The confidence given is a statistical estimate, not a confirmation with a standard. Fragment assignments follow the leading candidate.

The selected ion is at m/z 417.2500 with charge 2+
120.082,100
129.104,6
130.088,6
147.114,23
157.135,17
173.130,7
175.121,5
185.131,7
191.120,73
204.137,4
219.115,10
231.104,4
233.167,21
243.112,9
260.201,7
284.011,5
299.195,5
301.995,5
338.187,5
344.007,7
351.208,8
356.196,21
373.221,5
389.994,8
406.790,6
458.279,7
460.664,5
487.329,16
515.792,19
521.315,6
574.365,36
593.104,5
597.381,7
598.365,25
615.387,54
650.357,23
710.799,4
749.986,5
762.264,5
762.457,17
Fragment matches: 147.114 y1 +K, 260.201 y2 +I, 487.329 y4 +NL, 615.387 y5 +Q, 762.457 y6 +F, 219.115 b2 +AF, 129.104 y1-18, 130.088 y1-17, 598.365 y5-17, 373.221 y6-17^2, 191.120 a2, 243.112 internal QN, 356.196 internal QNL, 120.082 immonium F
Peptide: AFQNLIK
P(correct): 70%
Alternatives: AFQNLLK (prob. 30%)

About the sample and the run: The origin of the sample is Homo sapiens. The spectra were recorded with HCD fragmentation.